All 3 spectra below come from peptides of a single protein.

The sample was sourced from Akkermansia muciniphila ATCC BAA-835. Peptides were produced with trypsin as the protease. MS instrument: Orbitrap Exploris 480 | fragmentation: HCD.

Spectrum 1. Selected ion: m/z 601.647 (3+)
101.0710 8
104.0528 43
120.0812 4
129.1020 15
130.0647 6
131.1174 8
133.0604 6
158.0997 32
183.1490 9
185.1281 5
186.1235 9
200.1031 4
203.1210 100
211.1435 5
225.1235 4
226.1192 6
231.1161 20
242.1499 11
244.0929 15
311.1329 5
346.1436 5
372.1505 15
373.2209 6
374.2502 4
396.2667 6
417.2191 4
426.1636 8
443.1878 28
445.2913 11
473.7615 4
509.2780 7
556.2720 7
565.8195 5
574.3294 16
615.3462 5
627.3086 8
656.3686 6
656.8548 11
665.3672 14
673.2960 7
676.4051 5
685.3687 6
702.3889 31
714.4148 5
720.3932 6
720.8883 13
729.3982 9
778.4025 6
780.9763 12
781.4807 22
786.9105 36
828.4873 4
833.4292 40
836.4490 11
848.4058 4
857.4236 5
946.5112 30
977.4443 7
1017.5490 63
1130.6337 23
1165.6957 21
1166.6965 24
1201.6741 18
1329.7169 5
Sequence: MVDQQAIALMQEARAK - very strong, 99%
Fragment ions:
mz,ion
101.0710,immonium Q
104.0528,immonium M
129.1020,y1-18
185.1281,AI internal
200.1031,QA internal
203.1210,a2
231.1161,b2
244.0929,DQ internal
346.1436,b3
372.1505,DQQ internal
374.2502,y3
417.2191,y7^2
443.1878,DQQA internal
445.2913,y4
473.7615,y8^2
509.2780,y9^2
565.8195,y10^2
574.3294,y5
656.3686,y12-18^2
656.8548,y12-17^2
665.3672,y12^2
673.2960,b6
685.3687,y6-17
702.3889,y6
720.3932,y13-18^2
720.8883,y13-17^2
729.3982,y13^2
778.4025,y14-17^2
786.9105,y14^2
833.4292,y7
836.4490,y15^2
857.4236,b8
946.5112,y8
1017.5490,y9
1130.6337,y10
1201.6741,y11
1329.7169,y12
Another precursor seems to contribute: IQPIGKPQILVLEPTR (3+, m/z 601.37): b2 242.1499, y3 373.2209, y5 615.3462, y6 714.4148, y10 1165.6957

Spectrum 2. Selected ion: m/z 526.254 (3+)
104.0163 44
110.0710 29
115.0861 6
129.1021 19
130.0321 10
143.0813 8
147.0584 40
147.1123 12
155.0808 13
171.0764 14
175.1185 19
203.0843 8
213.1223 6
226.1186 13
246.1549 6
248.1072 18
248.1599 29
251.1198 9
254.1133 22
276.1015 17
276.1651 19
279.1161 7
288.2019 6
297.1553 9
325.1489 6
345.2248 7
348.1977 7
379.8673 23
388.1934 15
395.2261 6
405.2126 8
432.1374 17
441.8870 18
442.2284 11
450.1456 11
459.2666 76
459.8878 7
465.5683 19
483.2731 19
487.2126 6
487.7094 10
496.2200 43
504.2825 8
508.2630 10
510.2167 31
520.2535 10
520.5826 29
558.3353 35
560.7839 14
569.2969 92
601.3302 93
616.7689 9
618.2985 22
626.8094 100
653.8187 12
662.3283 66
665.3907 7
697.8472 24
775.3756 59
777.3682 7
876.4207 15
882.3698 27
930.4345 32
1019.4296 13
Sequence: [-17.0265]-QAAADGDRNHVNVAR - strong, 90%
Fragment ions:
mz,ion
110.0710,immonium H
115.0861,AA-28 internal
143.0813,AA internal
155.0808,a2
175.1185,y1
226.1186,a3
246.1549,y2
254.1133,b3
297.1553,a4
325.1489,b4
345.2248,y3
348.1977,y6^2
441.8870,y12^3
459.2666,y4
465.5683,y13^3
483.2731,y8^2
510.2167,b10^2
520.2535,parent-18^3
520.5826,parent-17^3
558.3353,y5
560.7839,y10-17^2
569.2969,y10^2
616.7689,b12^2
618.2985,y11-17^2
626.8094,y11^2
653.8187,y12-17^2
662.3283,y12^2
697.8472,y13^2
882.3698,b9
1019.4296,b10

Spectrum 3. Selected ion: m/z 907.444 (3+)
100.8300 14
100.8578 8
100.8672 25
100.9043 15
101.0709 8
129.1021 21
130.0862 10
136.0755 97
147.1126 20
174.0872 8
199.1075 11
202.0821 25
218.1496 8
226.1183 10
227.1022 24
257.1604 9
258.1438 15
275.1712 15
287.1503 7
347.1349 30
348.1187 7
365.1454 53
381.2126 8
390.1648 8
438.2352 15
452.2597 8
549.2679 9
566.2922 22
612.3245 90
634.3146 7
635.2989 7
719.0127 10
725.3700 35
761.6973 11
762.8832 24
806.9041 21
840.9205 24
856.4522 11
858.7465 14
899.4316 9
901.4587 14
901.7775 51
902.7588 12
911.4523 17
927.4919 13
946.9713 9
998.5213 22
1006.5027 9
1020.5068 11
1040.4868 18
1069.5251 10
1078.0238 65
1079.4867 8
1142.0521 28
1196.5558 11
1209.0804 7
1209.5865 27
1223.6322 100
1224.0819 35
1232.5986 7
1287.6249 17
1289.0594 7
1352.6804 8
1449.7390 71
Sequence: FRMAELYEARKEPAEAFDQYQK - very strong, 99%
Fragment ions:
mz,ion
101.0709,immonium Q
129.1021,y1-18
130.0862,y1-17
136.0755,immonium Y
147.1126,y1
257.1604,y2-18
258.1438,y2-17
275.1712,y2
287.1503,b2-17
438.2352,y3
549.2679,y4-17
566.2922,y4
634.3146,b10^2
635.2989,b5
762.8832,b12^2
840.9205,y14^2
899.4316,y7
901.7775,parent-17^3
911.4523,b7
946.9713,b16^2
1020.5068,b17^2
1040.4868,b8
1069.5251,b18-17^2
1078.0238,b18^2
1142.0521,b19^2
1196.5558,y10
1209.0804,y20^2
1287.6249,b21^2
Another precursor seems to contribute: NSYPEPQAAYQIAYAK (2+, m/z 907.44): b2 202.0821, y2 218.1496, b3 365.1454, y3 381.2126, y7 856.4522, y8 927.4919, y12 1352.6804, y13 1449.7390

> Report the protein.
Tetratricopeptide TPR_2 repeat protein (Amuc_0610, B2UPH0).

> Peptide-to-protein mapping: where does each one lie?
MVDQQAIALMQEARAK (35-50), FRMAELYEARKEPAEAFDQYQK (81-102), QAAADGDRNHVNVAR (216-230).

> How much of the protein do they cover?
The coverage comes to 53 of 316 residues, or 17%.